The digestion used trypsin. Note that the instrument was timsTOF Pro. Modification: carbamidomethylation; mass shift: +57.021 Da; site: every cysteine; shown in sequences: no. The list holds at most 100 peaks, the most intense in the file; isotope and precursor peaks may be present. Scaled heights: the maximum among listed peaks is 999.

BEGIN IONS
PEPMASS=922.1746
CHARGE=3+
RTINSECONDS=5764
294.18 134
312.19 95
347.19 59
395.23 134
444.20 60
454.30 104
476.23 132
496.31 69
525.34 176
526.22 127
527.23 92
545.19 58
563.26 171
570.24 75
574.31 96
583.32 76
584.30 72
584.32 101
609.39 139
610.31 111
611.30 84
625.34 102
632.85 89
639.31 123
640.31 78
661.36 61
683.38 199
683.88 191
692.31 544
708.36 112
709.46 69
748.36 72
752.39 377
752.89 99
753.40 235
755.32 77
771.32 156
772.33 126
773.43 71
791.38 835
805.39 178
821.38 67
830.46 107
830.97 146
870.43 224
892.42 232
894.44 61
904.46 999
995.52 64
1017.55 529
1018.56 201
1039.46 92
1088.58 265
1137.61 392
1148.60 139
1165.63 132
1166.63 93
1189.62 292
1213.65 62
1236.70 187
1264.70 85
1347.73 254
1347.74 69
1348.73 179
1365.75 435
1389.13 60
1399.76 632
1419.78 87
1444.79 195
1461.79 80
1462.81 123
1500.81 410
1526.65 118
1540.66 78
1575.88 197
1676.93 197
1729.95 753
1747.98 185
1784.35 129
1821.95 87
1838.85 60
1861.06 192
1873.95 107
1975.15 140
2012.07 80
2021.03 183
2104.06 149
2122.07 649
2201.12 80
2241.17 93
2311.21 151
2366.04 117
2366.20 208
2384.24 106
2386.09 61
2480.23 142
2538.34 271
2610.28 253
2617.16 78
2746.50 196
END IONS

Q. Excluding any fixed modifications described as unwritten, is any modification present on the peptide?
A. Negative.

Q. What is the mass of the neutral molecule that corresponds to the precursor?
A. 2763.502 Da, which is the difference m/z − 1.00728 multiplied by 3.

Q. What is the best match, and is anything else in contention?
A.
#1 ILNLAVEHQFVTPLTALLVESEEAK | secure, 99%

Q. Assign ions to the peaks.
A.
y(8)	904.46
y(7)	791.38
b(16)-H2O	1729.95
y(13)	1399.76
y(6)	692.31
y(9)	1017.55
b(12)	1365.75
y(14)	1500.81
y(11)	1189.62
y(23)	2538.34
y(10)	1088.58
b(12)(2+)	683.38
b(14)	1575.88
b(15)	1676.93
b(13)-H2O	1444.79
b(17)	1861.06
b(12)(2+) M+1	683.88
a(11)	1236.70
b(16)	1747.98
b(5)	525.34
y(5)	563.26
y(21)	2311.21
int(PLTALL)	609.39
b(10)-NH3	1148.60
y(4)	476.23
b(10)	1165.63
b(13)	1462.81
b(15)-NH3(2+)	830.46
b(4)	454.30
b(10)-H2O(2+)	574.31
b(10) M+1	1166.63
b(11)(2+)	632.85
b(11)	1264.70
y(18)	2012.07
b(10)(2+)	583.32
int(PLTAL)	496.31
b(12)-H2O	1347.74
y(3)	347.19